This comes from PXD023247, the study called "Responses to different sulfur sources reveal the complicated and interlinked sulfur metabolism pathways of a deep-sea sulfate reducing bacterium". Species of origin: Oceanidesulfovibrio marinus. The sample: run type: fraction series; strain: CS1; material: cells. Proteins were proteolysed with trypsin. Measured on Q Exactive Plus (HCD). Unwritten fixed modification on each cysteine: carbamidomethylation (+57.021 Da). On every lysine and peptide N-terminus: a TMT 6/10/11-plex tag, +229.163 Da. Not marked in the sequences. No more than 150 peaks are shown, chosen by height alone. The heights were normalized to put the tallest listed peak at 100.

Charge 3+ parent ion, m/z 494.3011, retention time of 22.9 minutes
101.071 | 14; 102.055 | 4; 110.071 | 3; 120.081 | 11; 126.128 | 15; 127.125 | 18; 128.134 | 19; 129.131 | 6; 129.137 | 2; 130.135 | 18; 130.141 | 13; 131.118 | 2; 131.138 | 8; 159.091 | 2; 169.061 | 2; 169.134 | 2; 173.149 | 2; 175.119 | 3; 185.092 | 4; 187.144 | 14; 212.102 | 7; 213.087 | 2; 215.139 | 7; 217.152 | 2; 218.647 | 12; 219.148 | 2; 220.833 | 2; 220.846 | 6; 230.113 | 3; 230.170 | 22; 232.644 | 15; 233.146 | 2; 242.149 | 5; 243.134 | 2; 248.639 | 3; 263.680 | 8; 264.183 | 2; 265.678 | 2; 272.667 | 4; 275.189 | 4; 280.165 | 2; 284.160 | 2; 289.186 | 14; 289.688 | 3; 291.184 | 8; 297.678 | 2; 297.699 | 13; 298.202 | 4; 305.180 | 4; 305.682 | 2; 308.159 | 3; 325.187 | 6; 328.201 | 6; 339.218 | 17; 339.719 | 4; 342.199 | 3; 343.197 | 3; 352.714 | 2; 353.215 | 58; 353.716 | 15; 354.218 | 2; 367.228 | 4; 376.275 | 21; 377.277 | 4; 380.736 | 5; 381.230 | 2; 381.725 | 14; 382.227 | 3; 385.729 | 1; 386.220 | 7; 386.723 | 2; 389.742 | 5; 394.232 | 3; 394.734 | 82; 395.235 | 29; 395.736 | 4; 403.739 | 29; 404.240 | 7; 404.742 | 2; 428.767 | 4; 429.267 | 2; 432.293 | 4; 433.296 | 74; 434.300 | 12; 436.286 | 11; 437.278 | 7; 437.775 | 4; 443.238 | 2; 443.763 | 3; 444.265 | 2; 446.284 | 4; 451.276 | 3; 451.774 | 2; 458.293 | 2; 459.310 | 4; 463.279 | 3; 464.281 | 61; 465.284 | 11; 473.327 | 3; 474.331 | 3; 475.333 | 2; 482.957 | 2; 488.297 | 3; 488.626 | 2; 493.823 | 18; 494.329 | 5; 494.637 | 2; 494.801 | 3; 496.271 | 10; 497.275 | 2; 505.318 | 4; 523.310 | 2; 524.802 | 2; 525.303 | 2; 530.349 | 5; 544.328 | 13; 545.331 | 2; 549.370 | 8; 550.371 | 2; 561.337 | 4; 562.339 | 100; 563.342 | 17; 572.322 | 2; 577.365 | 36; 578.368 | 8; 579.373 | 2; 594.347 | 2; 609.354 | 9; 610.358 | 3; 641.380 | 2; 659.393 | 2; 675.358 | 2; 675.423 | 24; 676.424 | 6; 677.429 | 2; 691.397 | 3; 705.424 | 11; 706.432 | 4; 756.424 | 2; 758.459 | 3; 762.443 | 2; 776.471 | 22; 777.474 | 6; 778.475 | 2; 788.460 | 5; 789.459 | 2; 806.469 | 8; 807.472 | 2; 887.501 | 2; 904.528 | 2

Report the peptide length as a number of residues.
Residue count: 9.

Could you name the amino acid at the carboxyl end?
Lysine (K).

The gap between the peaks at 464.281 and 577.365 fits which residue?
Gap of 113.084 observed, consistent with residue mass 113.084 for leucine or isoleucine (L/I).

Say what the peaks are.
376.28 y1+
433.30 y2+
217.15 y2++
562.34 y3+
675.42 y4+
776.47 y5+
904.53 y6+
464.28 b2+
232.64 b2++
577.37 b3+
289.19 b3++
705.42 b4+
353.22 b4++
806.47 b5+
403.74 b5++
524.80 b7++
544.33 y3-H2O+
272.67 y3-H2O++
758.46 y5-H2O+
887.50 y6-NH3+
443.76 y6-H2O++
788.46 b5-H2O+
394.73 b5-H2O++
451.28 b6-H2O++
436.29 a2+
549.37 a3+
677.43 a4+
778.48 a5+
488.30 precursor-H2O+++
187.14 internal TI-CO
212.10 internal QT-H2O
215.14 internal TI
230.11 internal QT
242.15 internal LQ
243.13 internal IE
325.19 internal LQT-H2O
343.20 internal LQT
101.07 immonium Q
102.06 immonium E
110.07 immonium H
230.17 tag ion
126.13 tag reporter
127.13 tag reporter
128.13 tag reporter
129.13 tag reporter
129.14 tag reporter
130.14 tag reporter
130.14 tag reporter
131.14 tag reporter
233.15 b2++ iso1
289.69 b3++ iso1
353.72 b4++ iso1
354.22 b4++ iso2
377.28 y1+ iso1
395.24 b5-H2O++ iso1
395.74 b5-H2O++ iso2
404.24 b5++ iso1
404.74 b5++ iso2
434.30 y2+ iso1
444.27 y6-H2O++ iso1
451.77 b6-H2O++ iso1
465.28 b2+ iso1
525.30 b7++ iso1
545.33 y3-H2O+ iso1
550.37 a3+ iso1
563.34 y3+ iso1
578.37 b3+ iso1
579.37 b3+ iso2
676.42 y4+ iso1
706.43 b4+ iso1
777.47 y5+ iso1
789.46 b5-H2O+ iso1
807.47 b5+ iso1

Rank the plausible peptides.
PHLQTIEGK
Probability correct: 0.99

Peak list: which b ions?
b2, b3, b4, b5 and b7.